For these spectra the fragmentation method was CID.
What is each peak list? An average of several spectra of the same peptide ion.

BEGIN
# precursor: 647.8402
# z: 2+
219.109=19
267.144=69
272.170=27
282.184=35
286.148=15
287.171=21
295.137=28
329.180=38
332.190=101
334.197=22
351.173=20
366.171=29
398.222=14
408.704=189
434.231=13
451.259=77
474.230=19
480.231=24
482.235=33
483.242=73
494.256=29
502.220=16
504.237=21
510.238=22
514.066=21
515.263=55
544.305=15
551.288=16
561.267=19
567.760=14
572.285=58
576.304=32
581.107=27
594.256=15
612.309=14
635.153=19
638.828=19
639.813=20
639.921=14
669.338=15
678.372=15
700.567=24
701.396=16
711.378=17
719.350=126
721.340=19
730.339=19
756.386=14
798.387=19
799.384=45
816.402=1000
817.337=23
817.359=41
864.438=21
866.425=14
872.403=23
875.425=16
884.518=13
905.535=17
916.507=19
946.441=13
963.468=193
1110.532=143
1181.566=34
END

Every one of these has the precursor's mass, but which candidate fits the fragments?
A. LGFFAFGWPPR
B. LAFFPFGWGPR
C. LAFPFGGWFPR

It is B, LAFFPFGWGPR.

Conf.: 99%
Annotation:
mz,ion
219.109,int AF
267.144,int FF-CO
272.170,y2+
295.137,int FF
332.190,b3+
366.171,int AFF
408.704,y7++
482.235,y8++
515.263,y4+
572.285,y5+
576.304,b5+
638.828,precursor-H2O++
719.350,y6+
799.384,y7-NH3+
816.402,y7+
946.441,y8-NH3+
963.468,y8+
1110.532,y9+
1181.566,y10+